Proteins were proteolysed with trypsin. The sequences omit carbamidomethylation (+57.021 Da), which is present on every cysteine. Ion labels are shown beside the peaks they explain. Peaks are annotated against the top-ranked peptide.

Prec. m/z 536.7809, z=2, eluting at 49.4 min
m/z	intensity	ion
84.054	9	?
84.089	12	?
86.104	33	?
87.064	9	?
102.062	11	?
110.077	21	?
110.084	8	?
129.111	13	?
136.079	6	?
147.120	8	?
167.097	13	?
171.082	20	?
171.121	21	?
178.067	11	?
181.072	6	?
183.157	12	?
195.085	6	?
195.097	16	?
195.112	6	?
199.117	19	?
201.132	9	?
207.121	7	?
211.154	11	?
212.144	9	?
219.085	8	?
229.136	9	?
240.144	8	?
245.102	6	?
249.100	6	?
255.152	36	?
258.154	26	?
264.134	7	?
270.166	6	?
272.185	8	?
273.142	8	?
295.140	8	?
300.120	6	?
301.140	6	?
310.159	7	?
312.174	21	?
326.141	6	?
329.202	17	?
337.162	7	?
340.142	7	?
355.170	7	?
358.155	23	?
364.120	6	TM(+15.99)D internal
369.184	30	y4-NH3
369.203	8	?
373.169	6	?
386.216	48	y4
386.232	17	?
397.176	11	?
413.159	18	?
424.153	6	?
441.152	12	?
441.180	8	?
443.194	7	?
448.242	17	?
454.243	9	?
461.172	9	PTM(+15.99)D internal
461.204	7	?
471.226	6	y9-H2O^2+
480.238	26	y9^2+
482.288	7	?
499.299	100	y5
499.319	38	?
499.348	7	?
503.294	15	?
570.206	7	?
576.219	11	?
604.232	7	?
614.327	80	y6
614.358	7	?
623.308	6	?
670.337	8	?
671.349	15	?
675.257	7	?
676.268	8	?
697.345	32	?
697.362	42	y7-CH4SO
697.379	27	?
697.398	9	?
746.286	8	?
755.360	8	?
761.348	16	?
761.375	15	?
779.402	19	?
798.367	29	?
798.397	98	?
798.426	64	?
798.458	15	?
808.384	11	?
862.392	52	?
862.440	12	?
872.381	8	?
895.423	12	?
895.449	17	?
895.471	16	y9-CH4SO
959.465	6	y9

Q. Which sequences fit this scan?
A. LPTM(+15.99)DIGGPR (prob. 0.99)